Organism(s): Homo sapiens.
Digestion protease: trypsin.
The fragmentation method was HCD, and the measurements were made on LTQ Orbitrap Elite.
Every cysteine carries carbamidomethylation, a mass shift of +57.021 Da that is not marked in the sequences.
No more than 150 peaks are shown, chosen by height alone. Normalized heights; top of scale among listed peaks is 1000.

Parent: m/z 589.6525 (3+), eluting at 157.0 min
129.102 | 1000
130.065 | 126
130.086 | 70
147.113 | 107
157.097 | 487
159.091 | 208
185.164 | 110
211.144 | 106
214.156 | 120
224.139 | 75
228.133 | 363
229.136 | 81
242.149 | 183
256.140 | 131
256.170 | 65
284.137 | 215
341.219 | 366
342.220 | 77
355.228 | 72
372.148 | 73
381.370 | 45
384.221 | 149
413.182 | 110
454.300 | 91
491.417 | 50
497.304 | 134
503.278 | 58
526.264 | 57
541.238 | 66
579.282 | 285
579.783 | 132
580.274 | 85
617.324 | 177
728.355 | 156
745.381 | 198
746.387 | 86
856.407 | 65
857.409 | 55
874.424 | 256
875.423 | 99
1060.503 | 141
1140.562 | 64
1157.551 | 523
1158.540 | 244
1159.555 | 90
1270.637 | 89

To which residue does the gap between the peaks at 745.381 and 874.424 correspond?
Difference 129.043, in line with glutamate (E) (residue mass 129.043).

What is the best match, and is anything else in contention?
{"(+43.01)-IVQILPWEQNEQVK": 0.90}

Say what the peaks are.
a1+ = 129.102, y1-NH3+ = 130.086, y1+ = 147.113, b1+ = 157.097, W immonium = 159.091, LP internal = 211.144, QI-CO internal = 214.156, VQ internal = 228.133, VQ internal 13C = 229.136, QI internal = 242.149, PW internal = 284.137, VQI internal = 341.219, VQI internal 13C = 342.220, EQN internal = 372.148, b3+ = 384.221, PWE internal = 413.182, VQIL internal = 454.300, b4+ = 497.304, y4+ = 503.278, LPWE internal = 526.264, PWEQ internal = 541.238, y9++ = 579.282, y9++ 13C = 579.783, y5+ = 617.324, y6-NH3+ = 728.355, y6+ = 745.381, y6+ 13C = 746.387, y7-H2O+ = 856.407, y7-H2O+ 13C = 857.409, y7+ = 874.424, y7+ 13C = 875.423, y8+ = 1060.503, y9+ = 1157.551, y10+ = 1270.637

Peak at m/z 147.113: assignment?
mz=147.113; ion=y1+; description=the last residue (K), charge 1+

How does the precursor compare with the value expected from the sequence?
-0.3 ppm, based on a calculated m/z of 589.6527.

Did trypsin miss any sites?
Zero.